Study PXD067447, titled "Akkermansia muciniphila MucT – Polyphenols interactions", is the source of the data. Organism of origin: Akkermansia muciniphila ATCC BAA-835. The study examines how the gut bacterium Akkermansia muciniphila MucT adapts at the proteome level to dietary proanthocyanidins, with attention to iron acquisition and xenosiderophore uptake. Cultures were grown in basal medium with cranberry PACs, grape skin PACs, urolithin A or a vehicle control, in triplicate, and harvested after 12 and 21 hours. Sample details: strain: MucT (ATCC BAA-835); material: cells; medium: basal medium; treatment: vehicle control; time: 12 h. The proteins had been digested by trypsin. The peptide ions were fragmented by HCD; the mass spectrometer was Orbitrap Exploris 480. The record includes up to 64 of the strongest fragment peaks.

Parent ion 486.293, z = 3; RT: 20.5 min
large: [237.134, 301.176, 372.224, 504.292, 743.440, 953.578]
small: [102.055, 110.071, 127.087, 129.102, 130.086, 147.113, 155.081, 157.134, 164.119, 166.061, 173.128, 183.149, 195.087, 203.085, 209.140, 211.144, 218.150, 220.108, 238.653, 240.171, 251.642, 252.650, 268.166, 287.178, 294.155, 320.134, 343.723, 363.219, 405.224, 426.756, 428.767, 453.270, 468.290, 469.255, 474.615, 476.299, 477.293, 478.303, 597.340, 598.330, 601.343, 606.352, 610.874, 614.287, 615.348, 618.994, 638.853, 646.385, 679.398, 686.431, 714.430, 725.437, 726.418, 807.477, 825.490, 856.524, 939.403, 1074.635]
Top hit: VHGPIPLPTRIEK
Assignment confidence: near certain, 99%
Formula: C67H113N19O17
Monoisotopic mass: 1455.8562 Da
Backbone bonds with an ion: 8 of 12
Organism: Akkermansia muciniphila
Measured neutral mass: 1455.857 Da
Ions assigned:
- y6, 743.44
- b5, 504.29
- y8, 953.58
- b2, 237.13
- y6^2+, 372.22
- b6^2+, 301.18
- y8^2+, 477.29
- y12^3+, 453.27
- int(GP), 155.08
- int(PI-28), 183.15
- int(HGPI), 405.22
- y11^2+, 610.87
- y7, 856.52
- y5, 646.39
- y1, 147.11
- imm(H), 110.07
- y6-17, 726.42
- y1-18, 129.10
- a2, 209.14
- int(PI), 211.14
- y6-18, 725.44
- y1-17, 130.09
- a5, 476.30
- b3, 294.16
- b7, 714.43
- int(GPI), 268.17
- int(GP-28), 127.09
- imm(E), 102.06
- y6-18^2+, 363.22
- a7, 686.43
- y8-18^2+, 468.29
- y12^2+, 679.40
- y7^2+, 428.77
- int(HG), 195.09
- b5^2+, 252.65
- b6, 601.34